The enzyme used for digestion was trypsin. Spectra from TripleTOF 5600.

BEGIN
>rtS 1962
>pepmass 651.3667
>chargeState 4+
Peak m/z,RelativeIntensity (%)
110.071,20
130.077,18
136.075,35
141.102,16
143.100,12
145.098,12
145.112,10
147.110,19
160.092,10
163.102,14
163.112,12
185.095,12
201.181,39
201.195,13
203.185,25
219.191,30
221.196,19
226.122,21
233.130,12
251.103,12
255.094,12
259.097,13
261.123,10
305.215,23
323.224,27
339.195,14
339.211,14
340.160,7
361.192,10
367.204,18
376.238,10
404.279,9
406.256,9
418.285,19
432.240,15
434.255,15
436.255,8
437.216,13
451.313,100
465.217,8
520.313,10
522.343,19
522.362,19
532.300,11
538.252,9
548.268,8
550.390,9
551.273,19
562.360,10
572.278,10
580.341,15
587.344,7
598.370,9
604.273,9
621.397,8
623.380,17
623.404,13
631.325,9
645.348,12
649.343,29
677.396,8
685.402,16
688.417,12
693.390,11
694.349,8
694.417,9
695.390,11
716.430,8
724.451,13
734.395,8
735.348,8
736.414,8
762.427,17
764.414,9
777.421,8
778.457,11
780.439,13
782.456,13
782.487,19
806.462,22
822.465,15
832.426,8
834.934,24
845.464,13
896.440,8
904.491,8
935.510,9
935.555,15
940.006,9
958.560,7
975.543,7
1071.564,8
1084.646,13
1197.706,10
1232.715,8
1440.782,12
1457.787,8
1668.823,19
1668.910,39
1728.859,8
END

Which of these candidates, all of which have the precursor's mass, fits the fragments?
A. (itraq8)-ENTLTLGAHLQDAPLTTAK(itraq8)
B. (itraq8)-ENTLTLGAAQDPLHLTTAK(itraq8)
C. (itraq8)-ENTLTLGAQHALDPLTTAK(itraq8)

Selected: C, (itraq8)-ENTLTLGAQHALDPLTTAK(itraq8).

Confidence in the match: very strong, 99%
Ions assigned:
110.07,imm H
305.22,whole tag
406.26,a1+
434.26,b1+
437.22,internal HALD
451.31,y1+
520.31,a2+
522.36,y2+
623.40,y3+
631.33,b3-H2O+
649.34,b3+
677.40,y10-NH3++
724.45,y4+
762.43,b4+
777.42,b12++
834.93,b13++
845.46,b5-H2O+
940.01,b15++
958.56,b6-H2O+
1440.78,b11+
1668.91,b13+